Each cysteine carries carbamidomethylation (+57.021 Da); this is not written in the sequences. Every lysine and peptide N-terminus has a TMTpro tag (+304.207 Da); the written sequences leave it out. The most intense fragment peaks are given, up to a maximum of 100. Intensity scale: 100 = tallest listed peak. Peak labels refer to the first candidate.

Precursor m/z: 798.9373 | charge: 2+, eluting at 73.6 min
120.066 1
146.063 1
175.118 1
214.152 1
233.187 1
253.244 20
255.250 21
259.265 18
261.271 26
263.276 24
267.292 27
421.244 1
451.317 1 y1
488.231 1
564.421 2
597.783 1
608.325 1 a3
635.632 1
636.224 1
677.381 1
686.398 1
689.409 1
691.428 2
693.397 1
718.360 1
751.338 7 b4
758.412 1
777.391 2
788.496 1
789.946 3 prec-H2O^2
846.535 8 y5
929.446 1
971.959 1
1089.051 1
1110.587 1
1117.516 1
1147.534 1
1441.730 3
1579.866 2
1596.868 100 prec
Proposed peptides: {"DDTDPGQLK": "very likely"}
PTMs: only the fixed ones
Molecular formula: C56[13C]14H115N13[15N]4O24
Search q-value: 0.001
Protein: Origin recognition complex subunit 5 (Orc5, Q4U3P9)
Location: 284-292
Order taken from the database: D1-D4, P5-L8

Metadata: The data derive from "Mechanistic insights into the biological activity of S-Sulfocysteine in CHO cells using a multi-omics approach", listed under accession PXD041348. Source species: Cricetulus griseus. Digested with trypsin. The instrument was timsTOF Pro.